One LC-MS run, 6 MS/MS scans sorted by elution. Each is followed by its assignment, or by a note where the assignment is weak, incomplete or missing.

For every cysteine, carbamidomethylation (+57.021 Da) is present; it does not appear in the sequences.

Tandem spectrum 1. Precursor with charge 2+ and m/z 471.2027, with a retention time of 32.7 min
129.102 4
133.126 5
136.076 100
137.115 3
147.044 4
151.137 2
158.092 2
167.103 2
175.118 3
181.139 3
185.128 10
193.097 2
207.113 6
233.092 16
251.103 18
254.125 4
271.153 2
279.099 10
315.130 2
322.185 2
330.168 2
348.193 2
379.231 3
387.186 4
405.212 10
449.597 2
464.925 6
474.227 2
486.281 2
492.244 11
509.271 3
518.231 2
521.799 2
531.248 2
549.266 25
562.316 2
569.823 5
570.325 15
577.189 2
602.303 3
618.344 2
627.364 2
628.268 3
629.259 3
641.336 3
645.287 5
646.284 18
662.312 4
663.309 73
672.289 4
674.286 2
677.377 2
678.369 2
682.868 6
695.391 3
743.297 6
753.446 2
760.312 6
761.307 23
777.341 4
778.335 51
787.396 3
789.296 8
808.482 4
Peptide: YDNGSGYR[+10.0083], 99%
Formula: C33[13C]6H54N8[15N]4O15
Error: -0.6 ppm
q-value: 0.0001
Source protein: ATP-dependent RNA helicase A (DHX9, Q08211)
Matched peaks:
mz,ion
185.128,y(1)
348.193,y(2)
405.212,y(3)
492.244,y(4)
549.266,y(5)
663.309,y(6)
778.335,y(7)
279.099,b(2)
646.284,y(6)-17
761.307,y(7)-17
577.189,b(6)-17
251.103,a(2)
136.076,imm. Y

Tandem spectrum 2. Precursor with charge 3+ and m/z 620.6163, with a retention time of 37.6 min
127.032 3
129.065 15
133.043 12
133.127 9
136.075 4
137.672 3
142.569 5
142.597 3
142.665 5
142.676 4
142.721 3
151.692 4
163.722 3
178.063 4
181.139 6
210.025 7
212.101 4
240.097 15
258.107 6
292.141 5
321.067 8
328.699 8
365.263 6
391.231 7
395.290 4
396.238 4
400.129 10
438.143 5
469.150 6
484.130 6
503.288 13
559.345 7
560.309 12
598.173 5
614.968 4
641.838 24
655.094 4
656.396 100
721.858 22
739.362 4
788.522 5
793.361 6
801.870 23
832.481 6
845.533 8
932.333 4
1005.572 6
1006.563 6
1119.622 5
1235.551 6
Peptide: EQCCYNCGK[+4.0251]PGHLAR[+6.0201], 99%
Formula: C68[13C]6H112[2H]4N26O24S3
Error: +0.0 ppm
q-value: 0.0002
Source protein: CCHC-type zinc finger nucleic acid binding protein (CNBP, P62633)
Matched peaks:
mz,ion
181.139,y(1)
365.263,y(3)
559.345,y(5)
656.396,y(6)
328.699,y(6)^2+
788.522,y(7)
845.533,y(8)
1005.572,y(9)
503.288,y(9)^2+
1119.622,y(10)
560.309,y(10)^2+
641.838,y(11)^2+
721.858,y(12)^2+
801.870,y(13)^2+
258.107,b(2)
793.361,y(13)-17^2+
240.097,b(2)-18
400.129,b(3)-18
292.141,int(PGH)
321.067,int(CC)
438.143,int(CYN)
484.130,int(CCY)
598.173,int(CCYN)
133.043,imm. C(cam)
136.075,imm. Y

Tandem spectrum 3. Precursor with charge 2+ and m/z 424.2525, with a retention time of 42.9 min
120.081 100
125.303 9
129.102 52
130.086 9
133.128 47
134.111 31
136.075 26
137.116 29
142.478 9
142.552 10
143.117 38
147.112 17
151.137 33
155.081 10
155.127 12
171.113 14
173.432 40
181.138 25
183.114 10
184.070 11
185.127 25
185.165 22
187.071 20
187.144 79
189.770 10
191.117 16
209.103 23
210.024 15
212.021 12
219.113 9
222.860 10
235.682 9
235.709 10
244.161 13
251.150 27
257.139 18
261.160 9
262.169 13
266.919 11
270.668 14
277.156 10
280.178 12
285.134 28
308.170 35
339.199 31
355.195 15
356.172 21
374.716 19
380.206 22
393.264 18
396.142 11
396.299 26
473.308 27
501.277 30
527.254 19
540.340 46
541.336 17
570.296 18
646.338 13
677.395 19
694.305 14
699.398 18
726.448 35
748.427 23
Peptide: VAHFLEK[+4.0251], 99%
Formula: C40H58[2H]4N10O10
Error: +0.4 ppm
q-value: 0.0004
Source protein: Coatomer subunit beta' (COPB2, P35606)
Matched peaks:
mz,ion
151.137,y(1)
280.178,y(2)
393.264,y(3)
540.340,y(4)
270.668,y(4)^2+
677.395,y(5)
339.199,y(5)^2+
748.427,y(6)
374.716,y(6)^2+
171.113,b(2)
308.170,b(3)
133.128,y(1)-18
134.111,y(1)-17
262.169,y(2)-18
143.117,a(2)
356.172,int(AHF)
120.081,imm. F

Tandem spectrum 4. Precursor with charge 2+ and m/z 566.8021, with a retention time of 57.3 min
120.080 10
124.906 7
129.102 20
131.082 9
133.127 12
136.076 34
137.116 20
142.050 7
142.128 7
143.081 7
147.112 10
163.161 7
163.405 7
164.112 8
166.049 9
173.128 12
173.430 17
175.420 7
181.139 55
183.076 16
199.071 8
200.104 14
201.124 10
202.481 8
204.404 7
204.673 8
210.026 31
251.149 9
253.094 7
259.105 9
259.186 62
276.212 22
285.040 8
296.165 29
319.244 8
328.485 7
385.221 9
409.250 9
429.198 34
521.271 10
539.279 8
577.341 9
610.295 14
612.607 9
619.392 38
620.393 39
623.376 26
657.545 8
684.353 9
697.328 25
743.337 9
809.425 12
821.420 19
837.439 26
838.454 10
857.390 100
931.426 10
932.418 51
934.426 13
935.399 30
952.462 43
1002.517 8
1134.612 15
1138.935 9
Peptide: LR[+6.0201]PGFMEDR[+6.0201], 35% or none of these, 65%
Matched peaks:
mz,ion
181.139,y(1)
296.165,y(2)
857.390,y(7)
429.198,y(7)^2+
276.212,b(2)
837.439,b(7)
952.462,b(8)
164.112,y(1)-17
259.186,b(2)-17
120.080,imm. F

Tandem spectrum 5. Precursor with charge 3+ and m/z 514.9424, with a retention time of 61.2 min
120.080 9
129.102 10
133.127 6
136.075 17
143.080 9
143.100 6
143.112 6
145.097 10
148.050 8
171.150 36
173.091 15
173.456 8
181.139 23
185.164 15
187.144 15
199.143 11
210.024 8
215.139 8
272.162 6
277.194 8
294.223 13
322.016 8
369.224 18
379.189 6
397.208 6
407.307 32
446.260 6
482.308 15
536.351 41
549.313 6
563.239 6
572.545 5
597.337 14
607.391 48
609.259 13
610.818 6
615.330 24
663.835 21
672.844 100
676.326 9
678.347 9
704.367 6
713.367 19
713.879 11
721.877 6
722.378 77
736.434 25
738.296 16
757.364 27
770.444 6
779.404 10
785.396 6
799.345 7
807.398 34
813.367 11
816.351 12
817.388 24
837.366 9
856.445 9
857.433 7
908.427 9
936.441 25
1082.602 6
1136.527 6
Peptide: VVDR[+6.0201]DSEEAEIIR[+6.0201], 99%
Formula: C51[13C]12H107N19O25
Error: -2.2 ppm
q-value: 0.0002
Source protein: Poly [ADP-ribose] polymerase 1 (PARP1, P09874)
Matched peaks:
mz,ion
181.139,y(1)
294.223,y(2)
407.307,y(3)
536.351,y(4)
607.391,y(5)
736.434,y(6)
615.330,y(10)^2+
672.844,y(11)^2+
722.378,y(12)^2+
199.143,b(2)
678.347,b(6)
807.398,b(7)
936.441,b(8)
1136.527,b(10)
277.194,y(2)-17
663.835,y(11)-18^2+
713.367,y(12)-18^2+
171.150,a(2)
779.404,a(7)

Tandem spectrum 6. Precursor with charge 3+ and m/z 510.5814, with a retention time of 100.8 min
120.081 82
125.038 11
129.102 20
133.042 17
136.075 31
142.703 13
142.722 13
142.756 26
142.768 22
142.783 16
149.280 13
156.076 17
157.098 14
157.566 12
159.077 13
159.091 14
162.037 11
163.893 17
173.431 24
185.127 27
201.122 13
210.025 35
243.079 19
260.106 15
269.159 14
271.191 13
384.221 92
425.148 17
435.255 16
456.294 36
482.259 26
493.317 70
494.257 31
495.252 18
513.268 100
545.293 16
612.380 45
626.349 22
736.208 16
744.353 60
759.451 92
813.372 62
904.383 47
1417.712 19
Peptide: SR[+10.0083]DIFDCLEGAAR[+10.0083], 99%
Formula: C50[13C]12H100N12[15N]8O22S
Error: +1.1 ppm
Source protein: U5 small nuclear ribonucleoprotein TSSC4 (TSSC4, Q9Y5U2)
Matched peaks:
mz,ion
185.127,y(1)
384.221,y(4)
513.268,y(5)
626.349,y(6)
482.259,b(4)
744.353,b(6)
904.383,b(7)
495.252,y(5)-18
120.081,imm. F
133.042,imm. C(cam)

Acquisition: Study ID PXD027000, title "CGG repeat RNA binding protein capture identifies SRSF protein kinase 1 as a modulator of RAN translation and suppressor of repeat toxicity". organism=Homo sapiens. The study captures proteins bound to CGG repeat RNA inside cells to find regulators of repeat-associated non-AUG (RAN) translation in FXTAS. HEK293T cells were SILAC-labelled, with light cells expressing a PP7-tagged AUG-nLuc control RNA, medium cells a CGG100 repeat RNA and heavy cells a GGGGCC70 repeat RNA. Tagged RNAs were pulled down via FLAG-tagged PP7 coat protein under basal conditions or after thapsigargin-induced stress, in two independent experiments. Triplex SILAC HEK293T, PP7-tagged RNA baits captured with PCP-3xFLAG on M2 FLAG beads; on-bead DTT reduction and trypsin digestion; 50 cm PepMap C18 nano-LC, 180 min gradient; Orbitrap Fusion. Sample details: strain: HEK293T; material: cells; extract: FLAG pull-down of PP7-tagged RNA. Cleavage enzyme: trypsin. The fragmentation method was HCD, and the measurements were made on Orbitrap Fusion.